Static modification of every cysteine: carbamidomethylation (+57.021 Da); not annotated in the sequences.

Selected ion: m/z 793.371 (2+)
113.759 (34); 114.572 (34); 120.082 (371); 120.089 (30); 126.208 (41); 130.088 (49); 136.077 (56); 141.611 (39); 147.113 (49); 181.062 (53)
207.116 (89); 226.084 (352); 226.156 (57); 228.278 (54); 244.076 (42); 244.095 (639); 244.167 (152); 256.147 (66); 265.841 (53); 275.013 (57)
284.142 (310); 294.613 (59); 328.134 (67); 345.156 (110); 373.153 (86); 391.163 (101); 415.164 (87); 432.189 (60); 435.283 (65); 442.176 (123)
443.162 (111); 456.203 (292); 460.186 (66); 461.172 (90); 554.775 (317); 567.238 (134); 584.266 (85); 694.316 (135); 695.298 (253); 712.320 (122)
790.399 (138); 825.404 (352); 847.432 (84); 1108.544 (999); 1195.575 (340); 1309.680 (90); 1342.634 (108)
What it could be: {"ENFSPWIQQHGGW": 0.99}
Bond coverage: 7 of 12; Protein: Apoptosis facilitator Bcl-2-like protein 14 (BCL2L14, Q9BZR8); Taxon: Homo sapiens; Precursor neutral mass: 1584.727 Da
Peak identities: 120.082 immonium F, 226.084 b_2-H2O+, 244.095 b_2+, 256.147 PW-CO internal, 284.142 PW internal, 373.153 b_3-H2O+, 391.163 b_3+, 456.203 y_4+, 460.186 b_4-H2O+, 461.172 b_4-NH3+, 554.775 y_9++, 567.238 y_5-NH3+, 584.266 y_5+, 695.298 y_6-NH3+, 712.320 y_6+, 825.404 y_7+, 1108.544 y_9+, 1195.575 y_10+, 1342.634 y_11+

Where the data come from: This sample is of Homo sapiens origin. Precursors were fragmented using HCD.